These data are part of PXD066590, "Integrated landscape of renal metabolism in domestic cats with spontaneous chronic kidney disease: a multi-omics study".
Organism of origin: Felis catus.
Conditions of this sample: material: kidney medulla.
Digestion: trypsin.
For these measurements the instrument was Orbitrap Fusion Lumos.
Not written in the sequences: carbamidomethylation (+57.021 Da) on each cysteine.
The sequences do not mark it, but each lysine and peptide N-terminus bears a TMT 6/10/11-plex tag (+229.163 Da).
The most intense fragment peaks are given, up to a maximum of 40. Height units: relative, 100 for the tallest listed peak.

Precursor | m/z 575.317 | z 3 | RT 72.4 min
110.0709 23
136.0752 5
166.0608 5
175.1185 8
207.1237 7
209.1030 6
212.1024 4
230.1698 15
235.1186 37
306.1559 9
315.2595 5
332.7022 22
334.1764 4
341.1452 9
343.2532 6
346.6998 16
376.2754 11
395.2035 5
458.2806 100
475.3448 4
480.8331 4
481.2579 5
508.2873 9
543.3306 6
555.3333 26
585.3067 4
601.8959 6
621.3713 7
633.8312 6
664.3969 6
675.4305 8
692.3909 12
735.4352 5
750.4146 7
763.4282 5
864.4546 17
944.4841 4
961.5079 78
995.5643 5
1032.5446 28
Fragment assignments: 110.0709 = imm. H; 136.0752 = imm. Y; 175.1185 = y1; 207.1237 = PH-CO internal; 209.1030 = HA internal; 212.1024 = PN internal; 230.1698 = intact tag; 235.1186 = PH internal; 306.1559 = PHA internal; 315.2595 = a1; 334.1764 = LYG internal; 341.1452 = PNE internal; 343.2532 = b1; 346.6998 = b4²⁺; 395.2035 = y3; 458.2806 = b2; 481.2579 = y8²⁺; 508.2873 = y4; 555.3333 = b3; 585.3067 = y10²⁺; 621.3713 = y5; 633.8312 = y11²⁺; 664.3969 = a4; 692.3909 = b4; 735.4352 = a5; 750.4146 = y6; 763.4282 = b5; 864.4546 = y7; 944.4841 = y8-NH3; 961.5079 = y8; 1032.5446 = y9
Likeliest peptide: IDPHAPNEILYGR 0.99
Explained intensity: 87%
Protein's organism: Felis catus
Neutral mass: 1722.929 Da
Order not shown by the fragments: Y11-G12